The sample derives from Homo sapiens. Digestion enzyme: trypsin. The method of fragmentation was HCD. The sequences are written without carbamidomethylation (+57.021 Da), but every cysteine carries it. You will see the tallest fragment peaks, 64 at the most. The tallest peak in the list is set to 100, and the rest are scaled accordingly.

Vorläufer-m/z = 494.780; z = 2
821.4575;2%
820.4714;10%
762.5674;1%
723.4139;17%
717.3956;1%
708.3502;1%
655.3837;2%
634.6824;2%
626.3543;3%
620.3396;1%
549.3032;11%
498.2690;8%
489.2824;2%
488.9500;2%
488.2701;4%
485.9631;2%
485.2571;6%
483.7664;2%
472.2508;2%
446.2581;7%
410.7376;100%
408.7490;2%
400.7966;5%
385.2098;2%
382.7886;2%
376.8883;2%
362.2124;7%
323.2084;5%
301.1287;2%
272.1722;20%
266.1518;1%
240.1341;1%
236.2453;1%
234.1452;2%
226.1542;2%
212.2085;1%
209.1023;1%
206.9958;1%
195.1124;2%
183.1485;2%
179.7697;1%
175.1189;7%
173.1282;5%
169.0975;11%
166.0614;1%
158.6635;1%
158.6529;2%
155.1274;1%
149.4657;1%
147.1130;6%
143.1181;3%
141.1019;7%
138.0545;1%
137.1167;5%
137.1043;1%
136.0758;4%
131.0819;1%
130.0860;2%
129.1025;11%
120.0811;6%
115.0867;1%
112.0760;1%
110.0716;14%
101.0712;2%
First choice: PAPPKPEPR
Estimated confidence: strong, 90%
Modified residues: none
Chemical formula: C45H73N13O12
Monoisotopic mass: 987.5502 Da
Explained intensity: 63%
Bonds covered: 6 of 8
Residues the ladder does not order: P4-K5, P6-E7
Annotation:
  141.1019 a2
  169.0975 b2
  175.1189 y1
  195.1124 internal PP
  226.1542 internal PK
  266.1518 b3
  272.1722 y2
  323.2084 internal PPK
  362.2124 y6^2
  410.7376 y7^2
  446.2581 y8^2
  498.2690 y4
  549.3032 internal PPKPE
  717.3956 b7
  723.4139 y6
  820.4714 y7